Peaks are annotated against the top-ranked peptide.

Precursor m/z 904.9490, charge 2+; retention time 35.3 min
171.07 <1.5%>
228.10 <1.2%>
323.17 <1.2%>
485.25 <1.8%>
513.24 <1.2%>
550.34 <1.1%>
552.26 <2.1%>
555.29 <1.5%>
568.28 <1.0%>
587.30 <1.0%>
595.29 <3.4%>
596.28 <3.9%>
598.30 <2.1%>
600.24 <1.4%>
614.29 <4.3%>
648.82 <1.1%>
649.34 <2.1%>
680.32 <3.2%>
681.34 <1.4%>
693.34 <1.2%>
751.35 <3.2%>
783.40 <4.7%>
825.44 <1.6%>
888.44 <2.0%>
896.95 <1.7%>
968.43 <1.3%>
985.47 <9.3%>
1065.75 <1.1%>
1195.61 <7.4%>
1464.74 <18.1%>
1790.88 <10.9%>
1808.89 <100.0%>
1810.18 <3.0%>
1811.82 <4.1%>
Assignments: 513.24: b5, 596.28: b6-H2O, 598.30: y10^2, 614.29: b6, 648.82: y11^2, 680.32: y5, 693.34: b7-H2O, 751.35: y6, 783.40: y14^2, 968.43: y8-NH3, 985.47: y8, 1195.61: y10, 1464.74: y13, 1808.89: precursor
Candidates, best first:
#1 GWTPATPIPHAPNYMR - probable, 90%
Error: +0.4 ppm
Share of listed intensity explained: 78%
Bond coverage: 7 of 15
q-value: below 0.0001
Order not fixed by the main ion series: G1-W2, P4-A5, P7-I8, P9-H10, P12-R16

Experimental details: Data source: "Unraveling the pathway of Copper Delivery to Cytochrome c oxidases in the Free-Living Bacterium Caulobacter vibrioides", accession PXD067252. The biological material was derived from Caulobacter vibrioides NA1000. Conditions of this sample: strain: NA1000; material: whole cells. Cleaved with trypsin. MS/MS acquired on timsTOF Pro.